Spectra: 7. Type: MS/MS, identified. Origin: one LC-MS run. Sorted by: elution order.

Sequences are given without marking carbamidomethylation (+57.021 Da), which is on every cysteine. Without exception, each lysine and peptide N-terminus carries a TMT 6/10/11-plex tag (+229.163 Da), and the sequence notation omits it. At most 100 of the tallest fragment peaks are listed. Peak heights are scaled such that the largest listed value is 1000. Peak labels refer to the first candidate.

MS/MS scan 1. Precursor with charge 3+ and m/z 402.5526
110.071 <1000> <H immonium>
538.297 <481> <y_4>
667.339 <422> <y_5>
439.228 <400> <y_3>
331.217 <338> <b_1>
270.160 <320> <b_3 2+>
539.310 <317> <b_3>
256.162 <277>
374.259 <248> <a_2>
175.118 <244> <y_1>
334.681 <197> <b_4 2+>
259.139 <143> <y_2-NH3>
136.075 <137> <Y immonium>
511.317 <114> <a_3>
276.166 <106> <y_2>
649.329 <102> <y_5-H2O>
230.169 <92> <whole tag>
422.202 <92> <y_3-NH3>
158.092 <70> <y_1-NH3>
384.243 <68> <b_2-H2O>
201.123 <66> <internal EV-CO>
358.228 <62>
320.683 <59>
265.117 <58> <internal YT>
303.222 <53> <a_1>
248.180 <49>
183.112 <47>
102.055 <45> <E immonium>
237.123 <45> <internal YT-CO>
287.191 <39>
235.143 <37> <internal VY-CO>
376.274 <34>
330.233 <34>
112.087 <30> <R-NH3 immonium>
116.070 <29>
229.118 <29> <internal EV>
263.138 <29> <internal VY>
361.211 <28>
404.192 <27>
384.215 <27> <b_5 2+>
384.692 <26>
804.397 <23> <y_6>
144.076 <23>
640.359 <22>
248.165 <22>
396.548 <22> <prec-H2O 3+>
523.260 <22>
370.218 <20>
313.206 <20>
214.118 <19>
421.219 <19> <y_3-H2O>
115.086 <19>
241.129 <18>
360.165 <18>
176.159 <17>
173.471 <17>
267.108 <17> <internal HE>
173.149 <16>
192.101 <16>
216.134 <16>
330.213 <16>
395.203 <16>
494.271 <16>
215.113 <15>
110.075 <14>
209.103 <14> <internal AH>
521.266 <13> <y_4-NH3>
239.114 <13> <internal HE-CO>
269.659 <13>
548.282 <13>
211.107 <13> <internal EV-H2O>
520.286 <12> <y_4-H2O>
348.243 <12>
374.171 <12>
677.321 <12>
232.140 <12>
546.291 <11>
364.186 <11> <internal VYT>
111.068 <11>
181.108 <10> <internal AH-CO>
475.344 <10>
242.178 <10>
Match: TAHEVYTR
Conf.: almost certain, 99%
Also possible: none found
Modified residues: only the fixed ones
Precursor mass error: -3.6 ppm
Taxon: Chaetomium thermophilum

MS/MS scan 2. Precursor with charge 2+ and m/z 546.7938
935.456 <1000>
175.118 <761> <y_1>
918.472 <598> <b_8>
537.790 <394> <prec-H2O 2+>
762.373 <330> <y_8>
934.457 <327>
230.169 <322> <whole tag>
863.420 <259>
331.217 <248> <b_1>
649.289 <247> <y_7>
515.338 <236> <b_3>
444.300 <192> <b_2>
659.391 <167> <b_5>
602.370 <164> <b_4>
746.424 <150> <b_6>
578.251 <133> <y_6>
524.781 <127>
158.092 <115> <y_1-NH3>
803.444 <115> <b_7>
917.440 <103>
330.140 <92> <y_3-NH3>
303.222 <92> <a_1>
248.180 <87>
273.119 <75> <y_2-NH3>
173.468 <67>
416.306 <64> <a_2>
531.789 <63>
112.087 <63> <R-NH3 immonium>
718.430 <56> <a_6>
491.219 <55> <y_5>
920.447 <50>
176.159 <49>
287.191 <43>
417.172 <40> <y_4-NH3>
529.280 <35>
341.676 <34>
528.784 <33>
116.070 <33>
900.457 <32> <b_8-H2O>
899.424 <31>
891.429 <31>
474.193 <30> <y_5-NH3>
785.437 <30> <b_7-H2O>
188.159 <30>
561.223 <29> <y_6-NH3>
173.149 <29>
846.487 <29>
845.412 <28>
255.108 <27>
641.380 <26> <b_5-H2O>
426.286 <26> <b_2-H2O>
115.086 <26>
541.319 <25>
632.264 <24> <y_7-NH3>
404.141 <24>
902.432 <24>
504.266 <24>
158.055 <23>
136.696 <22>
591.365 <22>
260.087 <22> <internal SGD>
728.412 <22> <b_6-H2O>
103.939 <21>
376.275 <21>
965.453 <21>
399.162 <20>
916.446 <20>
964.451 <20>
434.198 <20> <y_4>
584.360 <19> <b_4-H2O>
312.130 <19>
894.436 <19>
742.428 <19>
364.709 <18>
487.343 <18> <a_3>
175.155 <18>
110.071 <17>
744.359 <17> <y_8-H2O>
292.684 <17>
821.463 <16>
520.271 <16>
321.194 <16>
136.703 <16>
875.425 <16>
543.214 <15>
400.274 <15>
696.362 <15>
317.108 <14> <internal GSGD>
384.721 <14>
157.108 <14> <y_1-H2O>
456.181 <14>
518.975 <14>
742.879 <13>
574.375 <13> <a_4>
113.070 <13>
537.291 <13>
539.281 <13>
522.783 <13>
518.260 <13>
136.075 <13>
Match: TIASGSGDR
Conf.: almost certain, 99%
Also possible: none found
Modified residues: only the fixed ones
Precursor mass error: -4.0 ppm
Taxon: Chaetomium thermophilum

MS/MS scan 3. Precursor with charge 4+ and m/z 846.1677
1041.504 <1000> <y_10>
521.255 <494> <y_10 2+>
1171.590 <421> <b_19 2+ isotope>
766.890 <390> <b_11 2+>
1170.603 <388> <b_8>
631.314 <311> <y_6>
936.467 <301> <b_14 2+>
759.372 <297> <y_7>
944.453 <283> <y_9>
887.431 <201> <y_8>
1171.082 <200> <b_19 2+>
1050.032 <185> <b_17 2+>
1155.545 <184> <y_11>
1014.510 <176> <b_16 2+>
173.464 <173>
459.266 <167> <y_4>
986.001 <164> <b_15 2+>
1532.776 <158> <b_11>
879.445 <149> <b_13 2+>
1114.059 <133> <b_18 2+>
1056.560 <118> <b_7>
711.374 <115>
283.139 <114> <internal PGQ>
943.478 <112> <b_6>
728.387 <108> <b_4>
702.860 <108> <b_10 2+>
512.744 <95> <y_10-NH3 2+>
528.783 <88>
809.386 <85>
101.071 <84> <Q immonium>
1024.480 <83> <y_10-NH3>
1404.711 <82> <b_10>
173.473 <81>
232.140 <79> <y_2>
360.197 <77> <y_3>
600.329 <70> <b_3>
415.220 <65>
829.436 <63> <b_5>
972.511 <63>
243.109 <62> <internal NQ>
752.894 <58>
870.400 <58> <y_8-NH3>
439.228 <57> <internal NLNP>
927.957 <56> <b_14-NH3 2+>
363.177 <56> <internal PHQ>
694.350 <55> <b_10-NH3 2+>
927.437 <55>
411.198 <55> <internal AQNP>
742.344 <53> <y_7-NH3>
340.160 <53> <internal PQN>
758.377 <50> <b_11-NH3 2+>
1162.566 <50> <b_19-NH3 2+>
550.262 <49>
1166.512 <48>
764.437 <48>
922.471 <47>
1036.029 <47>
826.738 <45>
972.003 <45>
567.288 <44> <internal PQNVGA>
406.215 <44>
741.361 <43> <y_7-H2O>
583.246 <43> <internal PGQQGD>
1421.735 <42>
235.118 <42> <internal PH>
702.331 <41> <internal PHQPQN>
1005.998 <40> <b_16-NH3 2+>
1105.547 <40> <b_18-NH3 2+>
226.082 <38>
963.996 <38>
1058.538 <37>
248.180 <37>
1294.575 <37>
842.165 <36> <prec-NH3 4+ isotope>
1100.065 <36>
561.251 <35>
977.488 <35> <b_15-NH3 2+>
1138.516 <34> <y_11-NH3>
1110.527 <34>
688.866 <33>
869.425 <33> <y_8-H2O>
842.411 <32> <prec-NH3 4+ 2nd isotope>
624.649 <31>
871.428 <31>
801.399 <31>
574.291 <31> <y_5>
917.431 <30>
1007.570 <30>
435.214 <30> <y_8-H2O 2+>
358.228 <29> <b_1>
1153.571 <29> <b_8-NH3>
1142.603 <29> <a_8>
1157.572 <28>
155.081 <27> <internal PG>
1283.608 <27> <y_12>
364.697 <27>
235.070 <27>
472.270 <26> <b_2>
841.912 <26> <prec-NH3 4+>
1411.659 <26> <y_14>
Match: QNQQTNLNPHQPQNVGAQNPGQQGDVQGR
Conf.: almost certain, 99%
Also possible: none found
Modified residues: only the fixed ones
Precursor mass error: -3.1 ppm
Taxon: Chaetomium thermophilum

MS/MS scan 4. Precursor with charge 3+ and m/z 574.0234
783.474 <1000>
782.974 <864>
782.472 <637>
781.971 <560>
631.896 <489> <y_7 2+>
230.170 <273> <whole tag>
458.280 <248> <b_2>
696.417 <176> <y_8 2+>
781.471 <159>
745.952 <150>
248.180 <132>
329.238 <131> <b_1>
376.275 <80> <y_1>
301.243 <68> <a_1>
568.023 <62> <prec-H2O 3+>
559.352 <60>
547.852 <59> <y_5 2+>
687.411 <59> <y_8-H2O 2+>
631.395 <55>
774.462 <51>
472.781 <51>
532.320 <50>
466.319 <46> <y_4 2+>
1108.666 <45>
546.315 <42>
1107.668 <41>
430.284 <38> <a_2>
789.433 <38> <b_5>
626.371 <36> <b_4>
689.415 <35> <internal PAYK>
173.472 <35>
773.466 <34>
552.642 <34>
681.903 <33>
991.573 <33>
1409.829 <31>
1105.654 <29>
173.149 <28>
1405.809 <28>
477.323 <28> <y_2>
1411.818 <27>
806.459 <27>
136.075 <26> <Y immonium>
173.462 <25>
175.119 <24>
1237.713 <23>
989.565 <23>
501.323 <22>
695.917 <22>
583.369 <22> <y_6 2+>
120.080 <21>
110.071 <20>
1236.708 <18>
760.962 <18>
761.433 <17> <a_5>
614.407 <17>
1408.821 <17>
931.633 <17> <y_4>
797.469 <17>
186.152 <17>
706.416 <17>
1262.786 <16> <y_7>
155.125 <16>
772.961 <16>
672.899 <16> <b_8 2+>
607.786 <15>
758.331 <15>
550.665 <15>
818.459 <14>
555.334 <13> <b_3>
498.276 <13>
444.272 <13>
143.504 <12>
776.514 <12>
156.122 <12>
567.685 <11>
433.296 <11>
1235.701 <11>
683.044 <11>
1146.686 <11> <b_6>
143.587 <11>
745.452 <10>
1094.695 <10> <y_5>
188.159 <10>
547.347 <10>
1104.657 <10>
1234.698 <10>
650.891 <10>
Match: VEPAYKPTK
Conf.: almost certain, 99%
Also possible: none found
Modified residues: only the fixed ones
Precursor mass error: -3.2 ppm
Taxon: Chaetomium thermophilum

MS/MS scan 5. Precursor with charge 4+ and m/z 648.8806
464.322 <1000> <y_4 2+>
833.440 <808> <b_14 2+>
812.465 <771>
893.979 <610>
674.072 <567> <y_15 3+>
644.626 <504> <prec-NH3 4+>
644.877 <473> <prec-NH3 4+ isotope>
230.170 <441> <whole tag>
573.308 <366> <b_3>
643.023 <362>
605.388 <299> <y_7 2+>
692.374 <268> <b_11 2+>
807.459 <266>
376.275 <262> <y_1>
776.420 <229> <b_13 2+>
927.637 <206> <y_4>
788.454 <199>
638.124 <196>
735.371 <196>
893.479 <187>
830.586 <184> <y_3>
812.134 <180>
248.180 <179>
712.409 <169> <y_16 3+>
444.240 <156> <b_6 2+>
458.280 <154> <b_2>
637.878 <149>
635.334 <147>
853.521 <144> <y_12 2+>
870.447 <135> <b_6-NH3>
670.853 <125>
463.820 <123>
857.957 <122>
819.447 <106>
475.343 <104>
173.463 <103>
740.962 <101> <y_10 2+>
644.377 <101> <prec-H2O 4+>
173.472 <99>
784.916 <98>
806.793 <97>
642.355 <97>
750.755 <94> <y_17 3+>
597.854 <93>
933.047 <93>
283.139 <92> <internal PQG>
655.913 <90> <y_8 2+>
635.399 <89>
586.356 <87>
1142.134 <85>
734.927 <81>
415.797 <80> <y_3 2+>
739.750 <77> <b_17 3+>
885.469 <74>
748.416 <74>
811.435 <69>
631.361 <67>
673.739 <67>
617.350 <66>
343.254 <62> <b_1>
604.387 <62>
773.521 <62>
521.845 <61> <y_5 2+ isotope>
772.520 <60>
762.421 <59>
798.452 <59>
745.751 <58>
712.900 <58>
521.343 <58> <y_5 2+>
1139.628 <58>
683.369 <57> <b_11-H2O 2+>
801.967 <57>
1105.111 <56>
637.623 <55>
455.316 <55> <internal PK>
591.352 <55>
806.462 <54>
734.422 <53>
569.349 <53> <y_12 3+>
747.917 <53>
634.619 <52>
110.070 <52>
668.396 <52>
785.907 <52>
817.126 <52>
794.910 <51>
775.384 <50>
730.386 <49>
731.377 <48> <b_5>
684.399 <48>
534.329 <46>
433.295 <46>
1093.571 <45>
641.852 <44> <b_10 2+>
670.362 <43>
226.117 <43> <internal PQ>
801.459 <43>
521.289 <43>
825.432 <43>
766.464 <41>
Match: LDDASRPQGLTPANPPKK
Conf.: almost certain, 99%
Also possible: none found
Modified residues: only the fixed ones
Precursor mass error: -2.7 ppm
Taxon: Chaetomium thermophilum

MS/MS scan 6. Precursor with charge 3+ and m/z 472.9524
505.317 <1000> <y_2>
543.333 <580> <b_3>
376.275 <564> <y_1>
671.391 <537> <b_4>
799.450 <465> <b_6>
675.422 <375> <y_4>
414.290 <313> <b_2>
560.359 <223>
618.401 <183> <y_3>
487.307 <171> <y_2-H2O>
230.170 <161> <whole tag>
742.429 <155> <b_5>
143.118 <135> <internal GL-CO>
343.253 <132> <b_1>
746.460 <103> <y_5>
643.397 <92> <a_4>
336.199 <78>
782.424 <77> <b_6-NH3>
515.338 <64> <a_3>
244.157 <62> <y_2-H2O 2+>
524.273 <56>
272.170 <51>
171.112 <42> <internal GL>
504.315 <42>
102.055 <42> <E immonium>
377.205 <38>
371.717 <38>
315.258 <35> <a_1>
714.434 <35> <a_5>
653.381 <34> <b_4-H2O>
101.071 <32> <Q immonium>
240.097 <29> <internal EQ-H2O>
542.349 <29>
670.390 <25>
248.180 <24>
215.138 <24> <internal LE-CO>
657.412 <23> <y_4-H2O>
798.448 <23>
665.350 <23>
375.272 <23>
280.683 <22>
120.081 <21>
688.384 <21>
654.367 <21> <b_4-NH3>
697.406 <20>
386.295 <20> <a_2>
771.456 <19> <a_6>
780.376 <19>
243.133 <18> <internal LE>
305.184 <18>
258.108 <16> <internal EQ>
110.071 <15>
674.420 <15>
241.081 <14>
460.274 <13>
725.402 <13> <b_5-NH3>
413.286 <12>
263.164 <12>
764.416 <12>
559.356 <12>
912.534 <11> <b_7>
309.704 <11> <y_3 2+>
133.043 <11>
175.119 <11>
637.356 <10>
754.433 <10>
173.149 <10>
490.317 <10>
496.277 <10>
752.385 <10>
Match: LAEQAGLEK
Conf.: almost certain, 99%
Also possible: none found
Modified residues: only the fixed ones
Precursor mass error: -2.5 ppm
Taxon: Chaetomium thermophilum
Probable second peptide in the scan: M(+15.99)FIDCEK, 3+, precursor 472.91. Ions: b_2 524.273, b_3 637.356, y_3 665.350, b_4 752.385, y_4 780.376

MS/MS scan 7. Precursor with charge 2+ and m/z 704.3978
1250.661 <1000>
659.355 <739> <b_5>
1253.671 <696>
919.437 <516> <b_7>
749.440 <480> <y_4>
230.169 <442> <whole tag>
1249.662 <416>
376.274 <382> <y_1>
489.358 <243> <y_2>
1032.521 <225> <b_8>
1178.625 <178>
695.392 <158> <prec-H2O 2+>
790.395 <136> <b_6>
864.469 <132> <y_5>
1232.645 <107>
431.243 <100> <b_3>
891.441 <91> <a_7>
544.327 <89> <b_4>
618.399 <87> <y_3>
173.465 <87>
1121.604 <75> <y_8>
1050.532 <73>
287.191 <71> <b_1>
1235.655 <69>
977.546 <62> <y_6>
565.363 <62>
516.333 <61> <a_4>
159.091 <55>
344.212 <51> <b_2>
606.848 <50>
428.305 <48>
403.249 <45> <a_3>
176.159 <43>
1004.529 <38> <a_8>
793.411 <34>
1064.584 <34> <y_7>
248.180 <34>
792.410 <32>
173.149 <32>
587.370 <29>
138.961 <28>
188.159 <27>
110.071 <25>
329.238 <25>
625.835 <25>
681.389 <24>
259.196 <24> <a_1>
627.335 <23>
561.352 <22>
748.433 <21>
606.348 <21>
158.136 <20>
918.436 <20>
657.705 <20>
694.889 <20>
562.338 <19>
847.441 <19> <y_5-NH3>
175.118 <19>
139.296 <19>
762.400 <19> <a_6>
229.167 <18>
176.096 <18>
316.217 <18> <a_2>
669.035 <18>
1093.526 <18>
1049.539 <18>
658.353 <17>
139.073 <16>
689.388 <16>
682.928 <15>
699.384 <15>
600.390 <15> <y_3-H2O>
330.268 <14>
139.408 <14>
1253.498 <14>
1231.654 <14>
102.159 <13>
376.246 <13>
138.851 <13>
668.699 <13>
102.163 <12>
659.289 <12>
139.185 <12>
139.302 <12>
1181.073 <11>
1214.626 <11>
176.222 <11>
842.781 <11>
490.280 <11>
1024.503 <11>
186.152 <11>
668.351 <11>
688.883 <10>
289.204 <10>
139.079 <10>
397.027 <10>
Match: GGSLDMEIK
Conf.: almost certain, 99%
Also possible: none found
Modified residues: only the fixed ones
Precursor mass error: -2.4 ppm
Taxon: Chaetomium thermophilum

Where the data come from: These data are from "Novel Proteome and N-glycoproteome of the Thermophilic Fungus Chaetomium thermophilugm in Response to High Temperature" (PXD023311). Sample organism: Thermochaetoides thermophila. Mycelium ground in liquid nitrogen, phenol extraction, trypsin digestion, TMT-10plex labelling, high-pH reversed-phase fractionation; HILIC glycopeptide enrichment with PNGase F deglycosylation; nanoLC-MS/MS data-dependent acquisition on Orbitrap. Sample conditions: strain: CGMCC 3.17990; material: mycelium; medium: CCM medium; time: 3 days growth; temperature: 30, 50 and 55 °C mixed in one TMT set; fraction: 14. Digestion: trypsin. Instrument: Q Exactive Plus, HCD.